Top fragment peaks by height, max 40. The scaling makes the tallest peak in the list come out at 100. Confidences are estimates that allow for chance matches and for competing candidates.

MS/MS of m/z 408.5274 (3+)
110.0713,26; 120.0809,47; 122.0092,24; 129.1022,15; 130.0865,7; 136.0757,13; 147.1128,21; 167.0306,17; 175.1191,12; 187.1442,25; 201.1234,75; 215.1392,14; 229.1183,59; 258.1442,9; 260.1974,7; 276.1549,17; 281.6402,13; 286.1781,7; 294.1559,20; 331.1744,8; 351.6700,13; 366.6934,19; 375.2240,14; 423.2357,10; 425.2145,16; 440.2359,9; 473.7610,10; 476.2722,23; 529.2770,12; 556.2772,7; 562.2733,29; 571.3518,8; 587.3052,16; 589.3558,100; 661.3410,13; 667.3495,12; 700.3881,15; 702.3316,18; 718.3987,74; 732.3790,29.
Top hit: C[+45.9877]QTLAVHSYR (very strong)
Calculated mass: 1222.5587 Da; Mass error: +1.4 ppm; Explained intensity: 27%; Protein's organism: Rattus norvegicus; Measured neutral mass: 1222.560 Da; Residues whose order the peaks leave open: C1-Q2, S8-Y9
Annotated peaks: {"y1": 175.1191, "y3": 425.2145, "y4": 562.2733, "y4++": 281.6402, "y5": 661.3410, "y5++": 331.1744, "y6": 732.3790, "y6++": 366.6934, "y7++": 423.2357, "y8++": 473.7610, "y9-NH3++": 529.2770, "a1": 122.0092, "internal TLA": 286.1781, "imm. H": 110.0713, "imm. Y": 136.0757}

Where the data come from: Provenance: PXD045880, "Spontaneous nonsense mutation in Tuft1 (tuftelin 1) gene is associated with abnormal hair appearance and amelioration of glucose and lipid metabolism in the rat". Sample origin: Rattus norvegicus. Conditions of this sample: strain: BXH6 recombinant inbred; material: liver; genotype: Tuft1 nonsense mutant. Peptides were generated by digestion with trypsin. Spectra were recorded on Orbitrap Exploris 480 using HCD fragmentation.